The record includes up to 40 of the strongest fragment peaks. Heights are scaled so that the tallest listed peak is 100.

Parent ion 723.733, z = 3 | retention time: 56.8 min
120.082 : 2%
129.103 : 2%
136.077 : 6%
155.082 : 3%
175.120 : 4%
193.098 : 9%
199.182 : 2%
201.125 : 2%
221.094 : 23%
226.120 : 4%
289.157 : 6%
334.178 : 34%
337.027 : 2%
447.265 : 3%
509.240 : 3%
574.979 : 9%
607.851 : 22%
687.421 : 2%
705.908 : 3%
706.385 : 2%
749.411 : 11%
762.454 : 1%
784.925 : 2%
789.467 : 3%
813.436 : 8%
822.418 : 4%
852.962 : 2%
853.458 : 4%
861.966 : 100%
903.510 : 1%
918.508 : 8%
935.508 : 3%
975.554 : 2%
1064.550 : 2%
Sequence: GYLLPGAPADLREELGTQLR
Est. probability: 0.90
Modifications: none | Monoisotopic mass: 2168.1590 Da | Bond coverage: 9 of 19 | Source protein: Divergent protein kinase domain 1B (DIPK1B, Q5VUD6) | Residues the ladder does not order: G1-Y2, P8-D10, L11-E14, L15-L19
Explained peaks:
  136.077 immonium Y
  155.082 int(PG)
  175.120 y1+
  193.098 a2+
  221.094 b2+
  226.120 int(PGA)
  334.178 b3+
  447.265 b4+
  509.240 int(PGAPAD)
  607.851 y10++
  687.421 y6+
  749.411 y13++
  784.925 y14++
  813.436 y15++
  852.962 y16-H2O++
  853.458 y16-NH3++
  861.966 y16++
  918.508 y17++

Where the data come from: Sample organism: Homo sapiens. Proteolytic enzyme: trypsin. How were the ions fragmented? By HCD.